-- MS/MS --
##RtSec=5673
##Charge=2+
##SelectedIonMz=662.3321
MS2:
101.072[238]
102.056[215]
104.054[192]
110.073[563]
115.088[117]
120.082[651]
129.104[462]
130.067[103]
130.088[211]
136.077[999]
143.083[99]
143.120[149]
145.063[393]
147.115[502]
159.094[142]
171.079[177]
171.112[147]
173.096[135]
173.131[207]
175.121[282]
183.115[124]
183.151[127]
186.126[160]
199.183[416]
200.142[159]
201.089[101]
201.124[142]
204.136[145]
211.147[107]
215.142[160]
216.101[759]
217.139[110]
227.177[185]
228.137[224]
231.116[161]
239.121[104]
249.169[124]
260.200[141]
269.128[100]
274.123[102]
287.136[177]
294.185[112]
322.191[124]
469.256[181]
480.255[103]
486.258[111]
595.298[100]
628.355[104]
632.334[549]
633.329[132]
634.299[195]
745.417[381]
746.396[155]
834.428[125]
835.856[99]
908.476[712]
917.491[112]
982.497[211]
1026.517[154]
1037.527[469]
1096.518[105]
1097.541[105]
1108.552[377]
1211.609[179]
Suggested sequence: SGAAEYLYFFR
Match confidence: near certain
Chemical formula: C64H86N14O17 | Mass error: +15.2 ppm | Share of listed intensity explained: 43% | Bond coverage: 9 of 10 | Protein match: Eukaryotic translation initiation factor 3 subunit E (EIF3E, P60228) | Position in protein: 145-155 | Taxon: Homo sapiens | Termini: one end was not made by the enzyme | Order not shown by the fragments: S1-G2
Peak identities: 175.121 is y(1), 322.191 is y(2), 469.256 is y(3), 632.334 is y(4), 745.417 is y(5), 908.476 is y(6), 1037.527 is y(7), 1108.552 is y(8), 145.063 is b(2), 216.101 is b(3), 287.136 is b(4), 269.128 is b(4)-H2O, 102.056 is imm. E, 120.082 is imm. F, 136.077 is imm. Y

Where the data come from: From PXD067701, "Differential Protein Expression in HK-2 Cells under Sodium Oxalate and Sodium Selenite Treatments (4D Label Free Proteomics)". The sample under study is from Homo sapiens. The protease used was trypsin. Run on Q Exactive, fragmented with HCD.